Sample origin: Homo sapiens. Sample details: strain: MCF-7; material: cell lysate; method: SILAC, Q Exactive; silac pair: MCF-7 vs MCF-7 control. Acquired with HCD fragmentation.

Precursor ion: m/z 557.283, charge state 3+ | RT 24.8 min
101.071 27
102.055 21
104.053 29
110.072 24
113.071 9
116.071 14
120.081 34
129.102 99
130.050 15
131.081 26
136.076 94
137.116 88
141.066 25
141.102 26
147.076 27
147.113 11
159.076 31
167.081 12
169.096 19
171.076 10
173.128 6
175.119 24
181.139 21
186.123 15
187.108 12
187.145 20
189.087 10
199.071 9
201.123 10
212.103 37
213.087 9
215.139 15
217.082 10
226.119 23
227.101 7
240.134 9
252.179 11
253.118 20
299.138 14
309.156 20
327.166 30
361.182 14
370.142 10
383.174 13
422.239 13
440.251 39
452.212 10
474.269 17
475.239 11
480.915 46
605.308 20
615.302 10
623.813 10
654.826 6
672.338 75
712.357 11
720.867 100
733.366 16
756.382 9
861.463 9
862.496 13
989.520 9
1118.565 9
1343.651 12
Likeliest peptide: ASAPPQEQKQMLGER, probability 99%
Elemental formula: C69H116N22O24S; Monoisotopic mass: 1668.8254 Da; Explained intensity: 44%; From protein: Polyadenylate-binding protein 1 (PABPC1, P11940); Position in protein: 551-565; Species: Homo sapiens; Precursor neutral mass: 1668.827 Da
Peaks accounted for: y12++ 720.867, y11++ 672.338, y12+++ 480.915, b3-H2O 212.103, b2 159.076, b4 327.166, Imm-M 104.053, Imm-Q 101.071, a2 131.081, b2-H2O 141.066, y1 175.119, Imm-E 102.055, y5 605.308, b4-H2O 309.156, y4 474.269, y6 733.366, y3 361.182, y12-NH3++ 712.357, int PPQE 452.212, y10-NH3++ 615.302, y10++ 623.813, y8 989.520, y9 1118.565, y7 861.463, y13++ 756.382